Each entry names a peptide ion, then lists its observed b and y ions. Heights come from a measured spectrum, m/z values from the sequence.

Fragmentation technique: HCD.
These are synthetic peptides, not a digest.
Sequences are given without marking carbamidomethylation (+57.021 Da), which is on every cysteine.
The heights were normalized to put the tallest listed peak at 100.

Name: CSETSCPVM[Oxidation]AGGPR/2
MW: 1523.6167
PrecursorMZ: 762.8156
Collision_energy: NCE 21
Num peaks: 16
248.070 13 b2+
329.193 12 y3+
377.113 24 b3+
386.215 10 y4+
457.252 23 y5+
478.160 33 b4+
565.192 13 b5+
604.287 19 y6+
639.284 14 y12++
725.223 35 b6+
800.408 100 y8+
960.439 42 y9+
1047.471 39 y10+
1068.380 9 b9+
1148.519 35 y11+
1277.561 7 y12+

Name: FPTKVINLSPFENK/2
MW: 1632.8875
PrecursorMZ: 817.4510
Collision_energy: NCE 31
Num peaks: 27
147.113 16 y1+
245.128 40 b2+
261.156 59 y2+
346.176 22 b3+
390.198 15 y3+
474.271 38 b4+
537.267 7 y4+
549.321 4 b10++
573.340 45 b5+
634.320 100 y5+
644.867 17 y11++
686.424 29 b6+
695.390 12 y12++
721.352 57 y6+
743.917 39 y13++
800.466 17 b7+
834.436 19 y7+
913.551 22 b8+
948.479 46 y8+
1000.583 34 b9+
1061.563 70 y9+
1160.631 46 y10+
1244.704 7 b11+
1288.726 14 y11+
1373.746 10 b12+
1389.774 17 y12+
1487.789 5 b13+

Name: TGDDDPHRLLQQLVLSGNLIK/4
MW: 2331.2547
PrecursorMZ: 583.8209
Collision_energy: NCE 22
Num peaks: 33
147.113 3 y1+
159.076 3 b2+
260.197 1 y2+
274.103 2 b3+
316.192 4 y6++
372.734 18 y7++
373.281 1 y3+
389.130 1 b4+
416.870 1 b11+++
422.269 5 y8++
459.557 38 b12+++
478.811 1 y9++
487.324 1 y4+
497.251 75 b13+++
504.157 39 b5+
530.274 32 b14+++
544.345 19 y5+
567.969 7 b15+++
596.979 8 b16+++
610.375 65 y16+++
624.802 7 b11++
631.377 55 y6+
654.001 1 b18+++
687.060 2 y18+++
688.831 73 b12++
725.402 8 y19+++
744.461 100 y7+
794.908 41 b14++
843.530 30 y8+
851.450 6 b15++
956.614 4 y9+
980.498 1 b18++
1037.040 1 b19++

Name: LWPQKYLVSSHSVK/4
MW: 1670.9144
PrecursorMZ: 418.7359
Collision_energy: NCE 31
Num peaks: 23
147.113 36 y1+
235.640 3 y4++
246.181 4 y2+
286.168 3 y8+++
300.171 34 b2+
322.672 13 y6++
333.213 16 y3+
372.206 9 y7++
428.748 4 y8++
447.243 2 b11+++
458.258 70 y12+++
470.272 12 y4+
476.254 8 b12+++
525.282 5 b4+
557.304 24 y5+
558.316 9 b9++
574.327 13 y10++
638.356 8 y11++
644.336 100 y6+
686.883 5 y12++
743.405 28 y7+
856.489 9 y8+
1019.552 10 y9+

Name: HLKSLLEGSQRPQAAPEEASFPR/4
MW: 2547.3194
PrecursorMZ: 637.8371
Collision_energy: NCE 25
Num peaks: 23
346.726 8 b6++
466.277 5 b4+
466.727 65 y8++
502.246 7 y9++
506.272 15 y4+
515.955 25 b14+++
539.634 61 b15+++
577.309 17 y5+
614.999 7 b17+++
619.634 18 y17+++
681.692 7 b19+++
706.352 16 y6+
766.733 6 y21+++
773.428 73 b14++
792.400 8 y14++
804.427 8 y22+++
808.947 100 b15++
835.394 6 y7+
864.427 20 y16++
921.995 8 b17++
928.948 14 y17++
932.447 41 y8+
986.516 8 b18++

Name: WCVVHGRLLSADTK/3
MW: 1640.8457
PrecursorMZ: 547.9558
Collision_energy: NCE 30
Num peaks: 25
147.113 16 y1+
248.160 100 y2+
261.132 1 y5++
347.117 22 b2+
363.187 2 y3+
434.225 2 y4+
446.186 8 b3+
448.221 2 b7++
480.777 9 y9++
504.763 2 b8++
545.254 2 b4+
549.307 22 y10++
561.305 7 b9++
598.841 28 y11++
604.821 11 b10++
640.340 3 b11++
648.375 62 y12++
682.313 3 b5+
697.854 38 b12++
728.390 53 y13++
748.377 5 b13++
960.547 3 y9+
1097.606 2 y10+
1196.675 1 y11+
1208.636 4 b10+